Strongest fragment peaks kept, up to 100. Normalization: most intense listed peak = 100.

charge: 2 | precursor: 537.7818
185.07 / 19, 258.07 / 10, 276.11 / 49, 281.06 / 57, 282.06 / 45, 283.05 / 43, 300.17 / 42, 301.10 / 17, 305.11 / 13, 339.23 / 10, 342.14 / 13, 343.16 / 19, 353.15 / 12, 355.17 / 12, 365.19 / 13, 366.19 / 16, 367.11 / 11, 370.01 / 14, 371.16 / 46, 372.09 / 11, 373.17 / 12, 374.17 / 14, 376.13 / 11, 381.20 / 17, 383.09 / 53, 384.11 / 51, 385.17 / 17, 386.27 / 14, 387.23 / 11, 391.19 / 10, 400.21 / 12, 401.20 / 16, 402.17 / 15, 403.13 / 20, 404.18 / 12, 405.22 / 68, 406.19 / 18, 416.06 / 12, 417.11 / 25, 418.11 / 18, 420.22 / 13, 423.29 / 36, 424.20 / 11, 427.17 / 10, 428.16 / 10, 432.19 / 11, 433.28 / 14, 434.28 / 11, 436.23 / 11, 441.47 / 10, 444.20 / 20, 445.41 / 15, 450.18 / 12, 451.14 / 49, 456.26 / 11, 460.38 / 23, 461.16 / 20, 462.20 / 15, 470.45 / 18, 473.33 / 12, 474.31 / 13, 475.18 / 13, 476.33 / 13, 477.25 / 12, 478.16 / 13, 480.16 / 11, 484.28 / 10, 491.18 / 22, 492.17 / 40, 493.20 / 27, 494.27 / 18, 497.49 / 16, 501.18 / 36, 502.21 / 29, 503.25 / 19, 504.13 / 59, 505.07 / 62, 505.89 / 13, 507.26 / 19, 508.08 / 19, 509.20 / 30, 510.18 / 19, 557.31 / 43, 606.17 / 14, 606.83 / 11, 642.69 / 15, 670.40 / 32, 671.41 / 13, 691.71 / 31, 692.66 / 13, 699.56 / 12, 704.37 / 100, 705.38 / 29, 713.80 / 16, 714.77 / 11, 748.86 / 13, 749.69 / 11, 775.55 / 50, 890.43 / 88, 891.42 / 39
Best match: ALDAWLETR
How sure: 99%
PTMs: none; Formula: C48H75N13O15; Error: -1.4 ppm; Explained intensity: 28%; Cleavages seen: 6 of 8; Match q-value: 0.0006; Order not shown by the fragments: A1-L2, T8-R9
Interpreted peaks: b2 (185.07) | y2 (276.11) | b3 (300.17) | b4 (371.16) | b4 13C (372.09) | y3 (405.22) | y3 13C (406.19) | b5 (557.31) | b6 (670.40) | b6 13C (671.41) | y5 (704.37) | y5 13C (705.38) | y6 (775.55) | y7 (890.43) | y7 13C (891.42)

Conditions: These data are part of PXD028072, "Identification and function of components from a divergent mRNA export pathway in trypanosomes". The sample analysed here came from Trypanosoma cruzi Dm28c. Conditions of this sample: strain: Dm28c; genotype: wild type. Protein cleavage by trypsin. Data acquired on LTQ Orbitrap XL ETD. Fragments were measured at unit resolution, so match them within 0.5 m/z.